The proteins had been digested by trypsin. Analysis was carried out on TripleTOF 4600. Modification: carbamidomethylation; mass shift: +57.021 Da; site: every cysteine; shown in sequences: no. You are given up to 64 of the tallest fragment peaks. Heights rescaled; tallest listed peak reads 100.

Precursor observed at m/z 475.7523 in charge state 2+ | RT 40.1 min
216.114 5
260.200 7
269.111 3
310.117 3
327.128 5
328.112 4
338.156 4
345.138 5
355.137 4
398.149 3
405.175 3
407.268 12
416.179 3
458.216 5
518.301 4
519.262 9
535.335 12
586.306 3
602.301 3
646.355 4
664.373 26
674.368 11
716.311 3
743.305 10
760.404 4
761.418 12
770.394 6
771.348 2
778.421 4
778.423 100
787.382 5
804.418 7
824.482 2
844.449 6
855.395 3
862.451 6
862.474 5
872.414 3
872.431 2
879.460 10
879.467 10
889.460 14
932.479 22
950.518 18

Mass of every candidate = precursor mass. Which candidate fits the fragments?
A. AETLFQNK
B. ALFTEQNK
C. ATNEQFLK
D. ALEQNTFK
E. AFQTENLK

The peptide is ATNEQFLK (C).

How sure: very strong, 99%
Ion assignments: 260.200 y2 +LK, 407.268 y3 +F, 535.335 y4 +Q, 664.373 y5 +E, 778.421 y6 +N, 879.460 y7 +T, 416.179 b4, 518.301 y4-NH3, 646.355 y5-H2O, 760.404 y6-H2O, 862.451 y7-NH3, 787.382 b7-NH3